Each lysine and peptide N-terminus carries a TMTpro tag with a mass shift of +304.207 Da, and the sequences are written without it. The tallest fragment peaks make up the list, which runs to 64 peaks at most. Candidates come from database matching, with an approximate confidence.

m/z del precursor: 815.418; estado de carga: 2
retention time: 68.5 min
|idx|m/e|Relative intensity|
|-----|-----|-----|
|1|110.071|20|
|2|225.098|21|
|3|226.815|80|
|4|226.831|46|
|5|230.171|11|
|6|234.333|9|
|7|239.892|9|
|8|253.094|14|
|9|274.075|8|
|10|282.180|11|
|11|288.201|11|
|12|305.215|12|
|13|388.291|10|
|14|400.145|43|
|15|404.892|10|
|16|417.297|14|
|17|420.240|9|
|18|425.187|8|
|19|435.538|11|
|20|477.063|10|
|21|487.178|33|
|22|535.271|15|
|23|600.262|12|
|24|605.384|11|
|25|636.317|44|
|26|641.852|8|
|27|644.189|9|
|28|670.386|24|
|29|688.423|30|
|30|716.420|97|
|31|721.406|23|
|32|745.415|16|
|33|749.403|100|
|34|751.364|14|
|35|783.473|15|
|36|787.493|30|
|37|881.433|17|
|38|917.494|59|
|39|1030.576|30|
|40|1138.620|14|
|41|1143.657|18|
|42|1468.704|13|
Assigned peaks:
110.071,H immonium
225.098,int SH
253.094,int HD
282.180,int IPA
305.215,cleaved tag
400.145,y3
420.240,b1
487.178,y4
535.271,b2
600.262,y5
636.317,b3
721.406,a4
749.403,b4
881.433,y8
917.494,b6
1030.576,b7
1143.657,b8
What it could be: {"DDTIPAIISHDE": "confident"}
Molecular formula: C64[13C]7H113N15[15N]2O26
Calculated mass: 1628.8218 Da
Bonds covered: 8 of 11
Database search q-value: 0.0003
Residues the ladder does not order: P5-A6, H10-E12

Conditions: The protease used was trypsin. Which instrument? Orbitrap Fusion Lumos.